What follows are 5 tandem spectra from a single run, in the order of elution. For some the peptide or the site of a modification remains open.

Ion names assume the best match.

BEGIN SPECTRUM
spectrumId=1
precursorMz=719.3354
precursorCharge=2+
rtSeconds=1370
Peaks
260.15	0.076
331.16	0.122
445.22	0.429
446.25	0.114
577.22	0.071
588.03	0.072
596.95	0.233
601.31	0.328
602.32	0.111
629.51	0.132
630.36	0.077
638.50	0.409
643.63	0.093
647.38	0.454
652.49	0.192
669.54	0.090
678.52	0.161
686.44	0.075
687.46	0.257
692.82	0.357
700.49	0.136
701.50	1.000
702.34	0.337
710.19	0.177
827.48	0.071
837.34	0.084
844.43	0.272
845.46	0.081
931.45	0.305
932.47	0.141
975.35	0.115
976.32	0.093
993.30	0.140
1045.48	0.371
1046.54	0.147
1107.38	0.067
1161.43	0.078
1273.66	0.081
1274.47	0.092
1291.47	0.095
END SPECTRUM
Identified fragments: y2+ 260.15, y3+ 331.16, y4+ 445.22, y6+ 601.31, y8+ 844.43, y9+ 931.45, y10+ 1045.48, y11++ 596.95, y12++ 647.38, b8+ 837.34, b10+ 993.30, b11+ 1107.38, b13+ 1291.47, y8-NH3+ 827.48, y12-H2O++ 638.50, b6-NH3+ 577.22, b10-H2O+ 975.35, b12-NH3+ 1161.43, b13-NH3+ 1274.47, p-H2O++ 710.19, y4+ isotope 446.25, y6+ isotope 602.32, y8+ isotope 845.46, y9+ isotope 932.47, y10+ isotope 1046.54
Call: GSTM(+15.99)NSQN(+0.98)GVNALK [95%]; else GSTM(+15.99)NSQ(+0.98)NGVNALK [5%]

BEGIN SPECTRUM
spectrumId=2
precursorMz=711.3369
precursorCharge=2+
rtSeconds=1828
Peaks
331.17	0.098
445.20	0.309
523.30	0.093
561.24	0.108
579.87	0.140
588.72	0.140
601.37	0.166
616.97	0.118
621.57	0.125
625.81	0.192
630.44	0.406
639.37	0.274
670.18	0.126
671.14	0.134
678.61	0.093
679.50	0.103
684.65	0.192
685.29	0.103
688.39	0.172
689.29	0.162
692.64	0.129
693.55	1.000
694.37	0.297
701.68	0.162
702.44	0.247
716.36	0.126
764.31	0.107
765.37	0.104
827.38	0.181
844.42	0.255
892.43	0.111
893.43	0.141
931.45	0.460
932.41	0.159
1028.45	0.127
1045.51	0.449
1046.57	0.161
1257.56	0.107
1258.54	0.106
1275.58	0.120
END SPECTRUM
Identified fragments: y3+ 331.17, y4+ 445.20, y6+ 601.37, y7+ 716.36, y8+ 844.42, y9+ 931.45, y10+ 1045.51, y10++ 523.30, y11++ 588.72, y12++ 639.37, b13+ 1275.58, y8-NH3+ 827.38, y10-NH3+ 1028.45, y11-H2O++ 579.87, y12-H2O++ 630.44, b6-NH3+ 561.24, b13-H2O+ 1257.56, p-H2O++ 702.44, y9+ isotope 932.41, y10+ isotope 1046.57
Call: GSTMNSQN(+0.98)GVNALK [98%]

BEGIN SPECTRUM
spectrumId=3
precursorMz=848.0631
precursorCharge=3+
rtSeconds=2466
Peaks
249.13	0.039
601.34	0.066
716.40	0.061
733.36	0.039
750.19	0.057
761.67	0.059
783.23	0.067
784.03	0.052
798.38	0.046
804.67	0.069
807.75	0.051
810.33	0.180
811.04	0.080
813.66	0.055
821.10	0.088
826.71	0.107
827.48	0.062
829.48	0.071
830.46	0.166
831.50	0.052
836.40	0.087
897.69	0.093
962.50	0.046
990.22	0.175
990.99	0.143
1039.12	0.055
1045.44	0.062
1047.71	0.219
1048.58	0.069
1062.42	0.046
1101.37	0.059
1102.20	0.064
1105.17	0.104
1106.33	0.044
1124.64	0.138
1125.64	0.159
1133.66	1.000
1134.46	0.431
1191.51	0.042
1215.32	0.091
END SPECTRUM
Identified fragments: y6+ 601.34, y7+ 716.40, y10+ 1045.44, y15++ 783.23, y17++ 897.69, y19++ 990.22, y20++ 1047.71, y21++ 1105.17, y22++ 1133.66, y23++ 1215.32, y23+++ 810.33, y22-H2O++ 1124.64, a2+ 249.13, a8+ 836.40
Call: LYGDNGEDLKGSTM(+15.99)NSQN(+0.98)GVNALK [80%]; else LYGDNGEDLKGSTM(+15.99)NSQNGVN(+0.98)ALK [5%]; else another sequence or form [15%]

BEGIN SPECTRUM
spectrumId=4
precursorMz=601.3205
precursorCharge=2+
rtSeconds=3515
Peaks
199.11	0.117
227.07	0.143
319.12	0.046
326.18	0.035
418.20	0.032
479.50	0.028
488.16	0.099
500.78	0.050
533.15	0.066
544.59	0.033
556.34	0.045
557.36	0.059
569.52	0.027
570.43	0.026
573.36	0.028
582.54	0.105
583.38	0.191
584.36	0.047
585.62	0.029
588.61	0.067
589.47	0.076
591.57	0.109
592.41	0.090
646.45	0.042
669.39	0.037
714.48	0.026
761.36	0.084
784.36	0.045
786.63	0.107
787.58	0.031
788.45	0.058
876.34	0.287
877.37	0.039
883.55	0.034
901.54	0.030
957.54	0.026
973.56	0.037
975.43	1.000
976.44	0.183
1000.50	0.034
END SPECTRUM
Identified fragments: y3+ 319.12, y4+ 418.20, y5+ 533.15, y6+ 646.45, y7+ 761.36, y8+ 876.34, y9+ 975.43, y9++ 488.16, b2+ 227.07, b3+ 326.18, b5+ 556.34, b6+ 669.39, b7+ 784.36, b8+ 883.55, y9-H2O+ 957.54, a2+ 199.11, y8+ isotope 877.37, y9+ isotope 976.44
Call: LIVDDLDVN(+0.98)GK [95%]

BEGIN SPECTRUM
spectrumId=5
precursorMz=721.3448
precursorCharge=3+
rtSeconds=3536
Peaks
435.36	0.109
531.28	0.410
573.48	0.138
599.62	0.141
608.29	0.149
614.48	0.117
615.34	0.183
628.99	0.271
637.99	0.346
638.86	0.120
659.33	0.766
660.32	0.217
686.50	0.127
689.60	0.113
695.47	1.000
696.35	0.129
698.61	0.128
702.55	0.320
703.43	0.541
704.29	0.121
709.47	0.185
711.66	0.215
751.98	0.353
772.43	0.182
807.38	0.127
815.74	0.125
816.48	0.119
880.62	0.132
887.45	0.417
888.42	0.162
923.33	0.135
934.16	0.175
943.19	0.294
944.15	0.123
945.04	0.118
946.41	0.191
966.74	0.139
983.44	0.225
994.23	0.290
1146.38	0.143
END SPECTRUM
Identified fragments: y4+ 531.28, y5+ 659.33, y6+ 772.43, y7+ 887.45, y15++ 943.19, b8+ 983.44, b9+ 1146.38, b10++ 637.99, b11++ 695.47, b12++ 751.98, b13++ 815.74, b14++ 880.62, b16++ 994.23, b11-H2O++ 686.50, b10-H2O++ or y15+++ 628.99, y5+ isotope 660.32, y7+ isotope 888.42
Call: YLEDHPDIYQDIQEQVR at M+1 [99%]

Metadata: The protease here was trypsin. Instrument: LTQ Orbitrap Velos (fragmentation by CID). The fragment scans are low resolution (about ±0.5 m/z).